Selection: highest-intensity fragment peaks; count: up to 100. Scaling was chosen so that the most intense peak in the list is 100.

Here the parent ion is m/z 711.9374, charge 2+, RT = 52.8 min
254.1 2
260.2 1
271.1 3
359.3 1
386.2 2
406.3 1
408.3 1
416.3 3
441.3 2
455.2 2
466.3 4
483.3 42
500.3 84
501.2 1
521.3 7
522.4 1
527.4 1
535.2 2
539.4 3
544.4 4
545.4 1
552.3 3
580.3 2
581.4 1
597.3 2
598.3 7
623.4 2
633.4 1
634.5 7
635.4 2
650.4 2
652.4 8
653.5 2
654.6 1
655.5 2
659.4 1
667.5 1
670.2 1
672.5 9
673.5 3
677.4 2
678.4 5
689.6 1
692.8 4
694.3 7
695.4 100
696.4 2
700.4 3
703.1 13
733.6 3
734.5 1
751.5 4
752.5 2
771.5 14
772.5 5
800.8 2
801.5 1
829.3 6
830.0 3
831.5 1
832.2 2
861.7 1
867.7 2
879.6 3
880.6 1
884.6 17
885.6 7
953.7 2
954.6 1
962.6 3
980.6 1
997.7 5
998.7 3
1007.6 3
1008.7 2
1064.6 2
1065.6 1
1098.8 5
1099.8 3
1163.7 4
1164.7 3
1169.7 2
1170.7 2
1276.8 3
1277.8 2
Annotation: 254.1 = b3 | 416.3 = y4 | 521.3 = b6-H2O | 522.4 = b6-H2O isotope | 539.4 = b6 | 544.4 = y5 | 545.4 = y5 isotope | 634.5 = b7-H2O | 635.4 = b7-H2O isotope | 652.4 = b7 | 653.5 = b7 isotope | 655.5 = y6-NH3 | 672.5 = y6 | 673.5 = y6 isotope | 703.1 = p-H2O++ | 733.6 = b8-H2O | 734.5 = b8-H2O isotope | 751.5 = b8 | 752.5 = b8 isotope | 771.5 = y7 | 772.5 = y7 isotope | 879.6 = b9 | 880.6 = b9 isotope | 884.6 = y8 | 885.6 = y8 isotope | 997.7 = y9 | 998.7 = y9 isotope | 1007.6 = b10 | 1008.7 = b10 isotope | 1064.6 = b11 | 1065.6 = b11 isotope | 1098.8 = y10 | 1099.8 = y10 isotope | 1163.7 = b12 | 1164.7 = b12 isotope | 1169.7 = y11 | 1170.7 = y11 isotope | 1276.8 = b13 | 1277.8 = b13 isotope
Sequence: GPVATILVQQGVLK (99%)
Molecular formula: C65H115N17O18
Intensity explained: 34%
Bond coverage: 11 of 13
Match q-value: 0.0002

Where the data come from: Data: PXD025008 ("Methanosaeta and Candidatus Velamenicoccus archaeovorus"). The sample: run type: fraction series; organism: Methanosaeta and Candidatus Velamenicoccus archaeovorus (enrichment culture); material: cells; medium: methanogenic medium with limonene as carbon source; extract: 10 000 S pellet (10kS cells); fraction: gel slice 04. Digestion of the proteins employed trypsin. Instrument and fragmentation method: LTQ Orbitrap Velos, CID. Expect fragment mass errors of up to 0.5 m/z.